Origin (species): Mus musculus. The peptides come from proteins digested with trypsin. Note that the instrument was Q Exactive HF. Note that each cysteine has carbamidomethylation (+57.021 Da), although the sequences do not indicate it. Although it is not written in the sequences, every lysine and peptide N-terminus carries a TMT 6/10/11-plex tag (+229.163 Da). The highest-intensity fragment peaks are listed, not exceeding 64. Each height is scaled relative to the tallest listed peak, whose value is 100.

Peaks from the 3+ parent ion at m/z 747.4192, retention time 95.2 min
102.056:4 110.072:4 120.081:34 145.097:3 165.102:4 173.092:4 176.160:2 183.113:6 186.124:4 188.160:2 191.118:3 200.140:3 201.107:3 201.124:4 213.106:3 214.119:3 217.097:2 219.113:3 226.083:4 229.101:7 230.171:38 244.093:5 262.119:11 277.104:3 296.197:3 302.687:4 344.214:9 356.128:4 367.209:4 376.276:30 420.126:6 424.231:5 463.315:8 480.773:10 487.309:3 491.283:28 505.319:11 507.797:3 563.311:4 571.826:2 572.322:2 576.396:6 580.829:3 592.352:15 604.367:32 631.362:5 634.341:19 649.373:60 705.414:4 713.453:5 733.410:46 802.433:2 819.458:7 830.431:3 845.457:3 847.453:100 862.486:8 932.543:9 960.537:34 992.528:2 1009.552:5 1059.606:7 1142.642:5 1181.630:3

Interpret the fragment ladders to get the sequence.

Precursor m/z 747.4192 at 3+ works out to 2239.236 Da neutral mass.

Series: y; read from: C-terminus; start: water plus a proton (19.018):
y1 376.276: +357.258 = K(+229.16)
y2 505.319: +129.043 = E
y3 592.352: +87.033 = S
y4 649.373: +57.021 = G
y6 862.486: +213.113 = a gap consistent with G + R, or N + V
y7 1009.552: +147.066 = F
y9 1181.630: +172.078 = a gap consistent with A + T
From the last y ion to the intact peptide (MH+): 1058.61 = a gap (residues unknown)

b series, reading in from the N-terminus, initial value a proton (1.007):
b1 344.214: +343.207 = N with the terminal +229.16
b2 491.283: +147.069 = F
b3 604.367: +113.084 = L/I
b4 733.410: +129.043 = E
b5 847.453: +114.043 = N
b6 960.537: +113.084 = L/I
b7 1059.606: +99.069 = V

Putting the steps together: NFLENLV[172.078 Da]F[213.113 Da]GSEK. This is not a full sequence. Read L as L or I.

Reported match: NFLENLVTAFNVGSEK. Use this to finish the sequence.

172.078: TA, 172.085 by calculation
213.113: NV, 213.111 by calculation
Total: 2239.225 Da calculated, 2239.236 Da from the precursor.

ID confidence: 99%
Fragment annotation:
847.453	b5
649.373	y4
733.410	b4
230.171	intact tag
120.081	imm. F
960.537	b6
604.367	b3
376.276	y1
491.283	b2
592.352	y3
505.319	y2
262.119	FN internal
344.214	b1
932.543	a6
862.486	y6
819.458	a5
1059.606	b7
183.113	VT-H2O internal
1009.552	y7
631.362	y4-H2O
1142.642	b8-H2O
244.093	EN internal
226.083	EN-H2O internal
186.124	NV-CO internal
201.124	VT internal
705.414	a4
173.092	TA internal
102.056	imm. E
145.097	TA-CO internal
845.457	y6-NH3
191.118	AF-CO internal
830.431	b5-NH3
214.119	NV internal
1181.630	y9
487.309	y2-H2O
219.113	AF internal
992.528	y7-NH3